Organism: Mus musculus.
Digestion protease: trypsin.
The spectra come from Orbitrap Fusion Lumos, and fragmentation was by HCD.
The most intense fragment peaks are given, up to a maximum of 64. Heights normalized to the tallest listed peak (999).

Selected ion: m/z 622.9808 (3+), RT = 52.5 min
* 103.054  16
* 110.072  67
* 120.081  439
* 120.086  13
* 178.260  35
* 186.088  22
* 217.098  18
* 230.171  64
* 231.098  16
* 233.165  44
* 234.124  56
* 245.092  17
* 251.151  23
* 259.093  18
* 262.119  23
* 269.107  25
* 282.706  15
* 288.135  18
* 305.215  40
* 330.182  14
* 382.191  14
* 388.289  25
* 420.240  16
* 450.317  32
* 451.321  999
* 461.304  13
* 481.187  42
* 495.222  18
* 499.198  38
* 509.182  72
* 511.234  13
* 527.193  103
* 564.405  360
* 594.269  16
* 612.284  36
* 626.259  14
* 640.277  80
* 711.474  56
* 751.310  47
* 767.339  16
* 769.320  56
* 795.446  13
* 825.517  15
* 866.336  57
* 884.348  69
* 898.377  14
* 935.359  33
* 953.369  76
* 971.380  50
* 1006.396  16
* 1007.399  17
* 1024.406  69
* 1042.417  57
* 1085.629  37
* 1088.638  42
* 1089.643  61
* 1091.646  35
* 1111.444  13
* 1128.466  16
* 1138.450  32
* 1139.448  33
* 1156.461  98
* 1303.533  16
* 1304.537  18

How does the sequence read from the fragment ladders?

The precursor's neutral mass is 1865.921 Da, given m/z 622.9808 and charge 3+.

Reading from the C-terminal end, the y series starts at water plus a proton (19.018):
y1 451.321: +432.303 = K(+304.21)
y2 564.405: +113.084 = L/I
y3 711.474: +147.069 = F
y4 825.517: +114.043 = N
Intact peptide (MH+) less the final y ion: 1041.41 = a gap (residues unknown)

Start at 1.007 (a proton) and follow the b series from the N-terminus:
b2 259.093: +258.086 = possibly E + E
b4 527.193: +268.100 = maybe H + M; order not shown
b5 640.277: +113.084 = L/I
b6 769.320: +129.043 = E
b7 884.348: +115.028 = D
b8 971.380: +87.032 = S
b9 1042.417: +71.037 = A
b10 1156.461: +114.044 = N
b11 1303.533: +147.072 = F
Last b -> MH+ - H2O (whole peptide): 545.38 = maybe K(+304.21) + L/I; order not shown

The steps fix <gap 258.086><gap 268.100>LEDSANFLK(+304.21), where a mass stands for residues that they leave open. I and L are not distinguished.

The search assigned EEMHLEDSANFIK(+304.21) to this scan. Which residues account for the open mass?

EE weighs 258.085, for the gap of 258.086.
MH weighs 268.099, for the gap of 268.100.
Total: 1865.915 Da calculated, 1865.921 Da from the precursor.

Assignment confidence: confident, 99%
Peak assignments: 451.321 is y1 | 564.405 is y2 | 282.706 is y2++ | 711.474 is y3 | 825.517 is y4 | 259.093 is b2 | 527.193 is b4 | 640.277 is b5 | 769.320 is b6 | 884.348 is b7 | 971.380 is b8 | 1042.417 is b9 | 1156.461 is b10 | 1303.533 is b11 | 509.182 is b4-H2O | 751.310 is b6-H2O | 866.336 is b7-H2O | 953.369 is b8-H2O | 1024.406 is b9-H2O | 1138.450 is b10-H2O | 231.098 is a2 | 499.198 is a4 | 612.284 is a5 | 1128.466 is a10 | 186.088 is int AN | 234.124 is int NF-CO | 251.151 is int HL | 262.119 is int NF | 269.107 is int MH | 382.191 is int MHL | 495.222 is int HLED | 511.234 is int EMHL | 110.072 is immonium H | 120.081 is immonium F | 305.215 is intact tag | 1139.448 is b10-H2O 13C | 1304.537 is b11 13C